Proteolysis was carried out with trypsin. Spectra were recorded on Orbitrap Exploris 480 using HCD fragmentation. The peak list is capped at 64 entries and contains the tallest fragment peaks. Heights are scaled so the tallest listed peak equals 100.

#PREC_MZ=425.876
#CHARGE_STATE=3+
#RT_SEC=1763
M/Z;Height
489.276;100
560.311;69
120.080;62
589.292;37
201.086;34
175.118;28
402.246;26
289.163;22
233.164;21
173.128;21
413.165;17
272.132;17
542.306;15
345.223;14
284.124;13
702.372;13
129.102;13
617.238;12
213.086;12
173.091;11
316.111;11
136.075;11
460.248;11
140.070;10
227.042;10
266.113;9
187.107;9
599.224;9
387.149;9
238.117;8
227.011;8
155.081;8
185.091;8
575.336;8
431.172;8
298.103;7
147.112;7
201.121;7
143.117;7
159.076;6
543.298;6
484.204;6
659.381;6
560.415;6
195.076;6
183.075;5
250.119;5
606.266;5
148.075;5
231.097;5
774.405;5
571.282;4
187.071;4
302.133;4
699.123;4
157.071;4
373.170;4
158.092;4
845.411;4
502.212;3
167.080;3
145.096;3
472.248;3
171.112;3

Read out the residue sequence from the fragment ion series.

The 3+ precursor ion, m/z 425.876, has neutral mass 1274.606 Da.

y ladder as read from the C-terminus, with water plus a proton (19.018) as the base:
y1 175.118: +156.100 = R
y2 289.163: +114.045 = N
y3 402.246: +113.083 = L/I
y4 489.276: +87.030 = S
y5 560.311: +71.035 = A
y6 659.381: +99.070 = V
y7 774.405: +115.024 = D
Whole peptide (MH+) minus the last y ion: 501.21 = a stretch that the mass alone does not identify

b ladder, starting at 1.007 for a proton, read from the N-terminus:
b2 231.097: +230.090 = a mass that would fit E + T, or M + V
b3 302.133: +71.036 = A
b4 431.172: +129.039 = E
b5 502.212: +71.040 = A
b6 617.238: +115.026 = D

Combined: [gap 230.090]AEADVASLNR. These steps give only the mass of each gap. Any L could be I.

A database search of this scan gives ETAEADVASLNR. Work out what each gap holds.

The gap of 230.090 is ET, calculated 230.090.
Peptide mass: 1274.610 Da (calculated).

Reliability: firm
Peak identities: internal VA-CO 143.117; internal TA-CO 145.096; internal TA-H2O 155.081; y(1)-NH3 158.092; internal AS 159.076; internal VA 171.112; internal TA 173.091; internal SL-CO 173.128; y(1) 175.118; internal AE-H2O 183.075; internal AD 187.071; internal AE 201.086; internal SL 201.121; b(2)-H2O 213.086; b(2) 231.097; y(2)-NH3 272.132; b(3)-H2O 284.124; y(2) 289.163; internal EAD-H2O 298.103; b(3) 302.133; internal EAD 316.111; internal TAEA 373.170; internal AEAD 387.149; y(3) 402.246; b(4)-H2O 413.165; b(4) 431.172; y(4)-NH3 472.248; b(5)-H2O 484.204; y(4) 489.276; b(5) 502.212; y(5)-H2O 542.306; y(5) 560.311; b(6)-H2O 599.224; b(6) 617.238; y(6) 659.381; y(7) 774.405